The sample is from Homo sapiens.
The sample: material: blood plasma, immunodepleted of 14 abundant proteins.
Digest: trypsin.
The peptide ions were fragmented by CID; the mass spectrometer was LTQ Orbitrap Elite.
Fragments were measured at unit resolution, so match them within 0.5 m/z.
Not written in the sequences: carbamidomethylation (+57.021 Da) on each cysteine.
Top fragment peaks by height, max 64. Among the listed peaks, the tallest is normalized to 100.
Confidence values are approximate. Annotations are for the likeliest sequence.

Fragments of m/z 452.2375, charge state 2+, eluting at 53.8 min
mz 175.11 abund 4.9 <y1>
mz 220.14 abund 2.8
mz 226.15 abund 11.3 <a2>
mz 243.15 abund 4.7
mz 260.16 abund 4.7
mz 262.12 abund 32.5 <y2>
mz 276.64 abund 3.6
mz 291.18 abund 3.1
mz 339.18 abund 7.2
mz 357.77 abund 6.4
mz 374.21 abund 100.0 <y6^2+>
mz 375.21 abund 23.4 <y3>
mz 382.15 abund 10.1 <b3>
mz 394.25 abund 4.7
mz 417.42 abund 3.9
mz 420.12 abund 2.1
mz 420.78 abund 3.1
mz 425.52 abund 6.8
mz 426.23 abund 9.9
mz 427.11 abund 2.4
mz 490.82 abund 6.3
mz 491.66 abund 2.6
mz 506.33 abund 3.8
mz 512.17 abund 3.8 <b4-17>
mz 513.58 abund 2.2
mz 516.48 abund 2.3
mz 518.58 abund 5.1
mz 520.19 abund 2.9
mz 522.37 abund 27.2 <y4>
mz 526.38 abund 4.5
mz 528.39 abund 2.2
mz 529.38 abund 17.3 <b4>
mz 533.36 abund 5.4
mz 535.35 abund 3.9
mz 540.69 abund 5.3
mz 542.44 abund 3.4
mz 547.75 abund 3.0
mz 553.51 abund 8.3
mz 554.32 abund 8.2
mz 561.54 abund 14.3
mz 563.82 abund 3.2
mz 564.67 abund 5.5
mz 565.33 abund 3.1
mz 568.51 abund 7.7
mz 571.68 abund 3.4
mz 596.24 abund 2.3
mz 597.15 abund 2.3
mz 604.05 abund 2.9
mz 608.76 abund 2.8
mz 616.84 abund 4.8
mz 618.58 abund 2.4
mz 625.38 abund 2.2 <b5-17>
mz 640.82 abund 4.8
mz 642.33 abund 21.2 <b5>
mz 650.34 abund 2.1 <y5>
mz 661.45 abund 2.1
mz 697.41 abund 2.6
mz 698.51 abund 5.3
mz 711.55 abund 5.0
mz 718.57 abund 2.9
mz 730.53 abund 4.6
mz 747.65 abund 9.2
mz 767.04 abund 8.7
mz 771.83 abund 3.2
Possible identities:
1. [Formyl]-QPQFISR (0.90)
Mods: formylation on the N-terminus
Chemical formula: C40H62N12O12
Monoisotopic mass: 902.4610 Da
Bond coverage: 6 of 6